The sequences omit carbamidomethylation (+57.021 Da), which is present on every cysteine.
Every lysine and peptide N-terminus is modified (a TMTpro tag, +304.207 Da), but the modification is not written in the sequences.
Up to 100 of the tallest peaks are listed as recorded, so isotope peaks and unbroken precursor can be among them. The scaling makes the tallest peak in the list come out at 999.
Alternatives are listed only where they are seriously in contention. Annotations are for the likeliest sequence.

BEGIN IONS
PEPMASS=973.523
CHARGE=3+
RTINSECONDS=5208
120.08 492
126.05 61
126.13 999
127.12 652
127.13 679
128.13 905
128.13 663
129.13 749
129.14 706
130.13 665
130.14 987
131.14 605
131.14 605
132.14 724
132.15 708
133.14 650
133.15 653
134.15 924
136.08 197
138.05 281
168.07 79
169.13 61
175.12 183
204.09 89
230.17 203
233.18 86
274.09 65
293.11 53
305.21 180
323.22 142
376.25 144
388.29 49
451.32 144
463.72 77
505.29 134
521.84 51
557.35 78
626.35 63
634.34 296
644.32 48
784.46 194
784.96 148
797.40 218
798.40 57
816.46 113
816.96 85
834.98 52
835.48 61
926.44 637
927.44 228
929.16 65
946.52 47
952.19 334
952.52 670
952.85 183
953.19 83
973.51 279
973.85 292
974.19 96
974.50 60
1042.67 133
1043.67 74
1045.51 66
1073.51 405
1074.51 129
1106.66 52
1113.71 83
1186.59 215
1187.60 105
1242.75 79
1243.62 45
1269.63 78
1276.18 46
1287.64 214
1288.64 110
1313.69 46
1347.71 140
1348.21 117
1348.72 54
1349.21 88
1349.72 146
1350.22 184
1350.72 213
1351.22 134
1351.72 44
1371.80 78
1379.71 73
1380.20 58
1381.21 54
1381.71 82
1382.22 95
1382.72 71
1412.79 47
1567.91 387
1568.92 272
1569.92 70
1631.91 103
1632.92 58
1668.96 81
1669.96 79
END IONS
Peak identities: none
Possible identities: no reliable match

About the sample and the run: Organism(s): Homo sapiens. For digestion, trypsin was used. Acquisition details: instrument Orbitrap Exploris 480, fragmentation HCD.